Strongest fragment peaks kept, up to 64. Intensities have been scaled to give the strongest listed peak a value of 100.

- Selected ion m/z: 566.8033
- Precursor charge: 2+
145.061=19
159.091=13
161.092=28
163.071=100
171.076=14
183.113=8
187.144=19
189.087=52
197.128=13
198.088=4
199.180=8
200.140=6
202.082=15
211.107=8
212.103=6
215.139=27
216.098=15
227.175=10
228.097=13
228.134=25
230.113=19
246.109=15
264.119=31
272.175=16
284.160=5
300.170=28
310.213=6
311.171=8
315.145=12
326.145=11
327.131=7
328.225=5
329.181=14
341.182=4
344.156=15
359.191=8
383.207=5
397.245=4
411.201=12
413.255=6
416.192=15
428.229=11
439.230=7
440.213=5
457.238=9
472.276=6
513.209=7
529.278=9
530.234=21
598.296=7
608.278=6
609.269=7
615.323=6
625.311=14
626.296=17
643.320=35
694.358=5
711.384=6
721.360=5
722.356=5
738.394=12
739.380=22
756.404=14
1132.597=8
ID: INTQWLLTSG [near certain]
PTMs: none; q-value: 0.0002; Protein's organism: Streptomyces avidinii; Observed mass: 1131.592 Da; Peptide ends: one end was not made by the enzyme
Assigned peaks: 145.061 y2-H2O, 159.091 immonium W, 161.092 int. TS-CO, 163.071 y2, 171.076 int. TS-H2O, 187.144 int. LT-CO, 189.087 int. TS, 197.128 int. LT-H2O, 198.088 int. NT-H2O, 199.180 int. LL-CO, 200.140 a2, 211.107 b2-NH3, 212.103 int. TQ-H2O, 215.139 int. LT, 216.098 int. NT, 227.175 int. LL, 228.134 b2, 230.113 int. TQ, 246.109 y3-H2O, 264.119 y3, 272.175 int. WL-CO, 300.170 int. WL, 310.213 int. LLT-H2O, 311.171 b3-H2O, 315.145 int. QW, 326.145 int. NTQ-H2O, 328.225 int. LLT, 329.181 b3, 344.156 int. NTQ, 359.191 y4-H2O, 413.255 int. WLL, 416.192 int. TQW, 428.229 int. QWL, 439.230 b4-H2O, 440.213 b4-NH3, 457.238 b4, 472.276 y5-H2O, 529.278 int. TQWL, 530.234 int. NTQW, 615.323 a5, 625.311 b5-H2O, 626.296 b5-NH3, 643.320 b5, 738.394 b6-H2O, 739.380 b6-NH3, 756.404 b6, 1132.597 p

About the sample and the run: The sample was obtained from Homo sapiens. The sample: material: cells; extract: streptavidin pull-down of biotinylated proteins. Digestion protease: trypsin. The mass spectrometer used for acquisition was Q Exactive HF. Fragment peaks have been charge-reduced to 1+ wherever their charge could be determined.